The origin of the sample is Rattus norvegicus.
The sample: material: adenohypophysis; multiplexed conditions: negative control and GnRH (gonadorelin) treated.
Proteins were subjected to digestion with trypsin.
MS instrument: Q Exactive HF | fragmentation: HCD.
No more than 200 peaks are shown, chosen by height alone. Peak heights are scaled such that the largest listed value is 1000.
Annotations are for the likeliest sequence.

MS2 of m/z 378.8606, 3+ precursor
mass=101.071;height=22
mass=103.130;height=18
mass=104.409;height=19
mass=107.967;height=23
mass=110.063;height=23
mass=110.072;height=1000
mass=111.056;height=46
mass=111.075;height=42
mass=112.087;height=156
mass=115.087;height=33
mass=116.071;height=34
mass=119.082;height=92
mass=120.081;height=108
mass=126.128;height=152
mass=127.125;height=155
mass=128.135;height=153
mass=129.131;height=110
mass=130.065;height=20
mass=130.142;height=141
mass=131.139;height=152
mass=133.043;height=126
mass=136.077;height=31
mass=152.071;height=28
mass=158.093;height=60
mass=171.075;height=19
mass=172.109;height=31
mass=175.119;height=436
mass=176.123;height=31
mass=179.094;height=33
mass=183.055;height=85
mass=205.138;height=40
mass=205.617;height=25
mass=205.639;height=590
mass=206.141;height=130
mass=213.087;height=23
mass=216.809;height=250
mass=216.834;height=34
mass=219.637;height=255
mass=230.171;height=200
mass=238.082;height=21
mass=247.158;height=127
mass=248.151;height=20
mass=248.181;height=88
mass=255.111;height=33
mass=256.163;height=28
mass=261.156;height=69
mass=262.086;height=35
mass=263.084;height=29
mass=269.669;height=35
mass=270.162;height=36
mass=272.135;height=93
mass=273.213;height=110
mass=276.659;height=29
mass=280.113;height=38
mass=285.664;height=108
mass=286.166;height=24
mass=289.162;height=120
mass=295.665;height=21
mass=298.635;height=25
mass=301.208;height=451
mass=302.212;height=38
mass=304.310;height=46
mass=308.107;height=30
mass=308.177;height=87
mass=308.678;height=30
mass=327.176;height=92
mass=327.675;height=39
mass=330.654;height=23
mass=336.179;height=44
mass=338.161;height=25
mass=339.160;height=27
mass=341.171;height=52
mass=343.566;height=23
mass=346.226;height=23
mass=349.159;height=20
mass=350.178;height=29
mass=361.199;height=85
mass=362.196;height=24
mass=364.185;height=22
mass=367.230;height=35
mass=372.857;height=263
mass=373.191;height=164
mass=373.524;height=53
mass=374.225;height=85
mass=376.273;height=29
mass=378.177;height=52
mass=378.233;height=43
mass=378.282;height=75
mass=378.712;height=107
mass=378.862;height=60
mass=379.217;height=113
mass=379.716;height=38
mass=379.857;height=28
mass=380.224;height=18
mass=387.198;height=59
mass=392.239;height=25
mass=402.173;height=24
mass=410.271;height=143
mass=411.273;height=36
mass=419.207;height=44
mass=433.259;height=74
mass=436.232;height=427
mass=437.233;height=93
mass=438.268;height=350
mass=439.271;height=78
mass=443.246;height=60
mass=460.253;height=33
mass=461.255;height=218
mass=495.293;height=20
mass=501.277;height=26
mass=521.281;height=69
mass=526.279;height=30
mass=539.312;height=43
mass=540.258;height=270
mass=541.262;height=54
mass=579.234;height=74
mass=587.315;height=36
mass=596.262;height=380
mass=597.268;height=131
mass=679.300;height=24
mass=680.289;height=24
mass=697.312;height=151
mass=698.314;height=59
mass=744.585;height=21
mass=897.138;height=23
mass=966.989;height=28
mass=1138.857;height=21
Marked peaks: 110.072 imm. H; 301.208 b1; 175.119 y1; 436.232 y3; 596.262 y4; 438.268 b2; 372.857 parent-18^3; 219.637 b2^2; 230.171 tag ion; 373.191 parent-18^3 13C; 112.087 imm. R-17; 127.125 tag reporter; 128.135 tag reporter; 126.128 tag reporter; 131.139 tag reporter; 697.312 y5; 410.271 a2; 130.142 tag reporter; 597.268 y4 13C; 133.043 imm. C(cam); 289.162 y2; 129.131 tag reporter; 273.213 a1; 120.081 imm. F; 437.233 y3 13C; 272.135 y2-17; 439.271 b2 13C; 579.234 y4-17; 261.156 b3-18^2; 158.093 y1-17; 378.862 parent^3; 698.314 y5 13C; 373.524 parent-18^3 13C2; 341.171 b4-18^2; 419.207 y3-17; 539.312 b3; 111.075 imm. H 13C; 280.113 internal C[Carbamidomethyl]F-28; 302.212 b1 13C; 270.162 b3^2; 411.273 a2 13C; 262.086 internal TC[Carbamidomethyl]; 176.123 y1 13C; 308.107 internal C[Carbamidomethyl]F; 350.178 b4^2; 298.635 y4^2; 680.289 y5-17; 679.300 y5-18; 349.159 y5^2
Shortlist:
1) [TMT6plex]-AHTC[Carbamidomethyl]FNR: high, 99%
Modified residues: a TMT 6/10/11-plex tag on the N-terminus and carbamidomethylation on C4 | Calculated monoisotopic mass: 1133.5603 Da | Error: -0.3 ppm | Intensity explained: 61% | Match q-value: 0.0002 | Measured neutral mass: 1133.560 Da | Residues whose order the peaks leave open: none